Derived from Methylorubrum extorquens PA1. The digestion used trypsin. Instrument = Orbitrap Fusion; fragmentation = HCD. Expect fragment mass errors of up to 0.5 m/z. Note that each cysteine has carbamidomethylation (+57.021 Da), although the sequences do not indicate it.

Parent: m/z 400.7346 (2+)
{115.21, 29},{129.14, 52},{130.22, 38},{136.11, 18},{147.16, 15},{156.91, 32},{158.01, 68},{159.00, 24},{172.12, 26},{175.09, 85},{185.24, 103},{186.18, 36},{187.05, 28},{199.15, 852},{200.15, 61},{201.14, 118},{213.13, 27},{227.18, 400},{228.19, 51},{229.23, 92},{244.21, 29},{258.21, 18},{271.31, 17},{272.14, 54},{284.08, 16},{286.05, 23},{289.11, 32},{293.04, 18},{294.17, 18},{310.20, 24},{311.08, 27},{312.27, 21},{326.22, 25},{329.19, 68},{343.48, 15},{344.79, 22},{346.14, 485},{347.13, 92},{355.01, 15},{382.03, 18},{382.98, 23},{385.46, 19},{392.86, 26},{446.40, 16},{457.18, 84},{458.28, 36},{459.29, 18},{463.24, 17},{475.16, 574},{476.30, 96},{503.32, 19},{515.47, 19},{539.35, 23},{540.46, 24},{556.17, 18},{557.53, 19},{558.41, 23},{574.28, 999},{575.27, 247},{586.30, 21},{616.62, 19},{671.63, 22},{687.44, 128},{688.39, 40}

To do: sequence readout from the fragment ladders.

A neutral mass of 799.455 Da follows from the precursor at m/z 400.7346 with charge 2+.

y series, read from the C-terminus, beginning at water plus a proton (19.018):
y1 175.09: +156.07 = R
y(n) 289.11: +114.02 = perhaps N, or G + G
y(n) 346.14: +57.03 = G
y(n) 475.16: +129.02 = E
y(n) 574.28: +99.12 = V
y(n) 687.44: +113.16 = L/I
Taking the last y ion from MH+ leaves 113.02 = L/I

Starting from a proton (1.007), the b series reads from the N-terminus:
b2 227.18: +226.17 = possibly E + P, or L/I + L/I
b3 326.22: +99.04 = V

These singly charged ions give only part of the sequence: LLVEG[gap 114.02]R. Leu and Ile weigh the same, so both are written L.

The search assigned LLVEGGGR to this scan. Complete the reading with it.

114.02 Da is GG, whose residues add up to 114.043.
Total: 799.455 Da calculated, 799.455 Da from the precursor.

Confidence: high
What each peak is:
mz,ion
175.09,y1
289.11,y3
346.14,y4
475.16,y5
574.28,y6
687.44,y7
227.18,b2
326.22,b3
272.14,y3-NH3
329.19,y4-NH3
457.18,y5-H2O
229.23,y5-H2O++
199.15,a2
458.28,y5-H2O isotope
476.30,y5 isotope
575.27,y6 isotope
688.39,y7 isotope